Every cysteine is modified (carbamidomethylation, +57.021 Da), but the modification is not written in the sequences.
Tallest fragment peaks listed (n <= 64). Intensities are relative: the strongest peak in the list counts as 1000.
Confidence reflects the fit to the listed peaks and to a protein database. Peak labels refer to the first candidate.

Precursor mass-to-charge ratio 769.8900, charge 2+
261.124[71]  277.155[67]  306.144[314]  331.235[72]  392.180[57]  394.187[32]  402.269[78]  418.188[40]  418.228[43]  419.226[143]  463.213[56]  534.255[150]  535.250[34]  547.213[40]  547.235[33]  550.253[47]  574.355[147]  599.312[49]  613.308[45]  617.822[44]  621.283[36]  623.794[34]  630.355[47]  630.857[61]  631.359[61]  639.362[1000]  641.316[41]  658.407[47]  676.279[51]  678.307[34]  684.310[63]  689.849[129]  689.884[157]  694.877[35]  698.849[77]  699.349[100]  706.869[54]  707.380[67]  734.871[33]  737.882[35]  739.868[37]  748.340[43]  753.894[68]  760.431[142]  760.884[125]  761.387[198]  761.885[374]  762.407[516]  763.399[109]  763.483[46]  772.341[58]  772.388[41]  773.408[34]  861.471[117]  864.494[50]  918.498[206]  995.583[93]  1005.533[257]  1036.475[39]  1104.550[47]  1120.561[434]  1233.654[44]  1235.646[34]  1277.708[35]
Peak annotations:
331.235 → y3
402.269 → y4
574.355 → y6
760.431 → y7
861.471 → y8
918.498 → y9
1005.533 → y10
1120.561 → y11
1233.654 → y12
698.849 → y13 2+
306.144 → b3
419.226 → b4
534.255 → b5
621.283 → b6
678.307 → b7
1036.475 → b10
689.849 → y13-H2O 2+
760.884 → p-H2O 2+
761.387 → p-NH3 2+
392.180 → YLD internal
463.213 → AYLD internal
699.349 → y13 2+ iso1
Leading candidate: AAYLDSGTWATAAIK (confident, 99%)
Mods: none
Formula: C70H107N17O22
Matched intensity: 43%
Bond coverage: 11 of 14

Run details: organism=Flavobacterium sp. F52. Sample details: material: whole cells; medium: minimal A medium with glucose. The peptides result from digestion with trypsin. Data were collected on Orbitrap Fusion.